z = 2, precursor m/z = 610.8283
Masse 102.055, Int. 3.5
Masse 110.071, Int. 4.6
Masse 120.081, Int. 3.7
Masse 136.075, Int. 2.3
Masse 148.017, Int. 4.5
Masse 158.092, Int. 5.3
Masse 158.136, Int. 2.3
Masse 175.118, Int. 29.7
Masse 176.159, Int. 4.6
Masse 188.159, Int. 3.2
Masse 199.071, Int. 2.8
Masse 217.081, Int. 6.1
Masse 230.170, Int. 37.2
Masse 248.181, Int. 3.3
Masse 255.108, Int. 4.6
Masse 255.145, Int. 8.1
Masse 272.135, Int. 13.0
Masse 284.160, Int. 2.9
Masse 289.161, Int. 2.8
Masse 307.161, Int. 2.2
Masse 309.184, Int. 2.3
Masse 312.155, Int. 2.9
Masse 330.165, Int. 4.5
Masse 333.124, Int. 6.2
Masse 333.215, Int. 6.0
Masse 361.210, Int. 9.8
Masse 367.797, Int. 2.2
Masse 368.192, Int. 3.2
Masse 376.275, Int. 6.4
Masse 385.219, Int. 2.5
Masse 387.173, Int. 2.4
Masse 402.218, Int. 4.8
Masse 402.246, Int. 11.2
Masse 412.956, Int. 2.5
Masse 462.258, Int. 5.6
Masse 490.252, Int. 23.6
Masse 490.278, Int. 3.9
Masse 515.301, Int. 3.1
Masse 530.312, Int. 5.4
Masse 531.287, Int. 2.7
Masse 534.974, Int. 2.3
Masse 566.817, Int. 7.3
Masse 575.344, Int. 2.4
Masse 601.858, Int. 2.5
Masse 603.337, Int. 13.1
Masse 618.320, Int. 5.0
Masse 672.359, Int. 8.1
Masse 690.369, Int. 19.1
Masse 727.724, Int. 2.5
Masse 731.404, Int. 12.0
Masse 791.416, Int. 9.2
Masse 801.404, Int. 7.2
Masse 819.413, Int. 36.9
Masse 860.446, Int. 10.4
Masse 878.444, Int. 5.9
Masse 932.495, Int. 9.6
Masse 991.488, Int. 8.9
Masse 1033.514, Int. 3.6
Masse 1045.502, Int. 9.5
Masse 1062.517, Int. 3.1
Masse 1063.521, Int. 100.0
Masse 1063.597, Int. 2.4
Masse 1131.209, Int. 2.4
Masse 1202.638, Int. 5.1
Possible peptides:
1) [TMT6plex]-MEISELNR 0.99
Elemental formula: C48[13C]4H90N13[15N]O17S; Explained intensity: 55%; Precursor neutral mass: 1219.642 Da
Identified fragments:
imm E: 102.055
y1-NH3: 158.092
y1: 175.118
SE-H2O internal: 199.071
SE internal: 217.081
tag ion: 230.170
y2-NH3: 272.135
y2: 289.161
EIS-H2O internal: 312.155
EIS internal: 330.165
a1: 333.215
b1: 361.210
y3-NH3: 385.219
y3: 402.246
a2: 462.258
b2: 490.252
y4: 531.287
a3: 575.344
b3: 603.337
y5: 618.320
b4-H2O: 672.359
b4: 690.369
y6: 731.404
a5: 791.416
b5-H2O: 801.404
b5: 819.413
y7: 860.446
b6: 932.495

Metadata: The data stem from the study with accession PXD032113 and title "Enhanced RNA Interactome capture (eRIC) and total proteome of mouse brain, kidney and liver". Species sampled: Mus musculus. Ex vivo enhanced RNA interactome capture (eRIC) was used to define the RNA-bound proteomes of mouse brain, kidney and liver, comparing UV-crosslinked organ cryosections with non-crosslinked controls and with the total proteome input. Experimental condition: strain: C57BL/6J; genotype: wild type. The digestion used trypsin. Source instrument: Orbitrap Fusion Lumos.